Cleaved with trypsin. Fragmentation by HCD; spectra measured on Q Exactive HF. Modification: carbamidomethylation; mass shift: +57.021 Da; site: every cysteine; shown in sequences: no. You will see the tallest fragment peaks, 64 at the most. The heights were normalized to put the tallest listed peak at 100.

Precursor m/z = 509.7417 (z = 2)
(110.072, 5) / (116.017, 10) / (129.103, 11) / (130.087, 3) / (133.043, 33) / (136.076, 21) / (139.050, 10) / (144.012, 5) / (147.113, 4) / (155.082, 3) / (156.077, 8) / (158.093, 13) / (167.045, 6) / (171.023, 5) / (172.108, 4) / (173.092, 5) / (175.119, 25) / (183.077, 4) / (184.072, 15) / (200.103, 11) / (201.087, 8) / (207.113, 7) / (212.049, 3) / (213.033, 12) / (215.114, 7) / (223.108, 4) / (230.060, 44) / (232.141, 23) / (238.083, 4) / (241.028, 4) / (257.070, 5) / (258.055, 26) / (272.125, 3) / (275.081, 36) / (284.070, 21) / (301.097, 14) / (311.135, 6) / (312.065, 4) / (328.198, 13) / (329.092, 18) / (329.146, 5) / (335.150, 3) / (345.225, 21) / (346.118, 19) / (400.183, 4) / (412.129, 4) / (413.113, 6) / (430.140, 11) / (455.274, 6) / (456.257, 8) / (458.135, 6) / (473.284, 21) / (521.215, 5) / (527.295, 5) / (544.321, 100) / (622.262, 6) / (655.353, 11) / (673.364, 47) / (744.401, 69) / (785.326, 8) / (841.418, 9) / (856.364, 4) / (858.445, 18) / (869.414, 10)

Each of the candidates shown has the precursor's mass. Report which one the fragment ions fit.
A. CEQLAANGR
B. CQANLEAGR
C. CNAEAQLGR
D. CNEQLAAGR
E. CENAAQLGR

Option C: CNAEAQLGR. b and y ions that find a matching peak: 3 for A, 3 for B, 10 for C, 5 for D and 6 for E.

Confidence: 0.99
Ions assigned: y5 544.321 | y7 744.401 | y6 673.364 | b2 275.081 | a1 133.043 | b2-NH3 258.055 | y1 175.119 | y2 232.141 | y4 473.284 | y3 345.225 | b3 346.118 | y8 858.445 | b3-NH3 329.092 | y1-NH3 158.093 | y3-NH3 328.198 | AQ internal 200.103 | y6-H2O 655.353 | y8-NH3 841.418 | y4-NH3 456.257 | AE internal 201.087 | y2-NH3 215.114 | EAQ-H2O internal 311.135 | b4-NH3 458.135 | y4-H2O 455.274 | b2-H2O 257.070 | y5-NH3 527.295 | AE-CO internal 173.092 | EAQ internal 329.146 | AE-H2O internal 183.077 | AEAQ internal 400.183 | AQ-CO internal 172.108 | AEA internal 272.125